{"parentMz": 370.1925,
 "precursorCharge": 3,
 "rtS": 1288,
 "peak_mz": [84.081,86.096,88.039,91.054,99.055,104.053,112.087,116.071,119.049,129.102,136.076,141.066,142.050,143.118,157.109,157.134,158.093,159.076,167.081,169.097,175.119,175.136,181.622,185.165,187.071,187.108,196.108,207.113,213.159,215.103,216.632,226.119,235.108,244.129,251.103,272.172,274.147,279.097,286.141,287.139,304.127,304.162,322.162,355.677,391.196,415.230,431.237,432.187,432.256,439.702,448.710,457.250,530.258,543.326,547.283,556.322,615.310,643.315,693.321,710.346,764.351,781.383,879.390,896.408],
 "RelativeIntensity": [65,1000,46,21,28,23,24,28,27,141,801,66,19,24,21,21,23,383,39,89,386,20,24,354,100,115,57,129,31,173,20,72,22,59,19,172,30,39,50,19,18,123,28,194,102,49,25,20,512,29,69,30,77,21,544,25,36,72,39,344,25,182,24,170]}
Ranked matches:
1. LVDAYDKER (confident, 99%)
Elemental formula: C48H77N13O17
Calculated mass: 1107.5560 Da
Intensity explained: 85%
Neutral mass: 1107.556 Da
Specificity: one end was not made by the enzyme
What each peak is: y1 +R (175.12) | y2 +E (304.16) | y3 +K (432.26) | y3^2 (216.63) | y4 +D (547.28) | y4^2 (274.15) | y5 +Y (710.35) | y5^2 (355.68) | y6 +A (781.38) | y6^2 (391.20) | y7 +D (896.41) | y7^2 (448.71) | b2 +LV (213.16) | y1-H2O (157.11) | y1-NH3 (158.09) | y3-NH3 (415.23) | y4-NH3 (530.26) | y5-NH3 (693.32) | y6-NH3 (764.35) | y7-NH3 (879.39) | y7-H2O^2 (439.70) | a2 (185.17) | internal-DA-CO (159.08) | internal-DA (187.07) | internal-VD-CO (187.11) | internal-AY-CO (207.11) | internal-VD (215.10) | internal-AY (235.11) | internal-DK (244.13) | internal-YD-CO (251.10) | internal-YD (279.10) | internal-VDA (286.14) | Imm-K-NH3 (84.08) | Imm-L/I (86.10) | Imm-D (88.04) | Imm-R-NH3 (112.09) | Imm-Y (136.08)

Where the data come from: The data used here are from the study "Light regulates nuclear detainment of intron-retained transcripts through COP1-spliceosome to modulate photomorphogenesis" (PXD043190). Taxon: Arabidopsis thaliana. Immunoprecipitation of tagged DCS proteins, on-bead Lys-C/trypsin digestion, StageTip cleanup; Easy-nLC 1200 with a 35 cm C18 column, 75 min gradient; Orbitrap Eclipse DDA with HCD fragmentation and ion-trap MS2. Experimental condition: genotype: DCS1 overexpression (YFP tag); treatment: immunoprecipitation bait DCS1 (YFP tag). Cleavage enzyme: trypsin. Fragmentation used: HCD.